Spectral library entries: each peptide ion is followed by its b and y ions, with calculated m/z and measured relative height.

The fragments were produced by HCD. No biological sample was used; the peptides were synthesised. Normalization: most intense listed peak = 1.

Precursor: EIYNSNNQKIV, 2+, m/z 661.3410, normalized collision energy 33
243.134 1.000 [b2]
406.197 0.110 [b3]
520.240 0.090 [b4]
601.367 0.130 [y5]
715.410 0.150 [y6]
802.442 0.390 [y7]
916.485 0.390 [y8]
1079.548 0.320 [y9]

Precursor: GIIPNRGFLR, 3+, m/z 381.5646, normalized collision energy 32
171.113 0.080 [b2]
175.119 0.140 [y1]
288.203 0.010 [y2]
324.701 0.020 [y5++]
381.722 0.060 [y6++]
430.248 1.000 [y7++]
486.791 0.390 [y8++]
492.293 0.070 [y4]

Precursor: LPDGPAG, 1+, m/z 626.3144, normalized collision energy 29
147.076 0.120 [y2]
211.144 0.160 [b2]
244.129 0.330 [y3]
301.151 0.250 [y4]
326.171 0.200 [b3]
383.193 0.280 [b4]
416.178 0.080 [y5]
480.245 0.060 [b5]
513.230 1.000 [y6]
551.282 0.380 [b6]

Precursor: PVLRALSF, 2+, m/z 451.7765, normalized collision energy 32
166.086 0.330 [y1]
197.128 0.150 [b2]
233.660 0.030 [b4++]
253.118 0.190 [y2]
269.179 0.050 [b5++]
325.721 0.060 [b6++]
369.237 0.040 [b7++]
466.314 0.060 [b4]
537.351 0.110 [b5]
593.341 0.100 [y5]
650.435 0.200 [b6]
706.425 1.000 [y6]
737.467 0.140 [b7]
805.493 0.730 [y7]